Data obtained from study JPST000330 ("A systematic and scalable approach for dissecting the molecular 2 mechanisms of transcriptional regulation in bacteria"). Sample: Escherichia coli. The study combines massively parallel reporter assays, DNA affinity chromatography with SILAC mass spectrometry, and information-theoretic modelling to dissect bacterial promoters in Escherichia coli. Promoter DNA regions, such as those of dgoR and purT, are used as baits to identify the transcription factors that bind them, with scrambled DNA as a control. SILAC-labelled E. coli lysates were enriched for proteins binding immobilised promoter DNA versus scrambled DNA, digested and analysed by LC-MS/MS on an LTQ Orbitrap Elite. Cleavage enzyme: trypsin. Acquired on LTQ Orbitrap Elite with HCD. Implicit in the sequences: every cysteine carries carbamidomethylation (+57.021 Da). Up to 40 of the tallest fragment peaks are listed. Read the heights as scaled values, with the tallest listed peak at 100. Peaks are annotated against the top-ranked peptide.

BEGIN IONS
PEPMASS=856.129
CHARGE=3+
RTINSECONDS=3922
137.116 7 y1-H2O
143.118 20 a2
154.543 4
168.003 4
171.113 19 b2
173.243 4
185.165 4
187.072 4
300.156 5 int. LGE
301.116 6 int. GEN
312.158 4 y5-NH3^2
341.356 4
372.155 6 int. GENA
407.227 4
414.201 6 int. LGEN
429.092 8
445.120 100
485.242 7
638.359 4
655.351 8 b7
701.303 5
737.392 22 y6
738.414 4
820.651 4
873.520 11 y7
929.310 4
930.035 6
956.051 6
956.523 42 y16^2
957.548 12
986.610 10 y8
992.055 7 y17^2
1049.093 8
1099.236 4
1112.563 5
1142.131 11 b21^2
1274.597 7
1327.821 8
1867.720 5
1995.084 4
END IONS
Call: AVLGENAPVDSWDLILK(+8.01)PENLEK(+8.01) - possible, 60%
Measured neutral mass: 2565.365 Da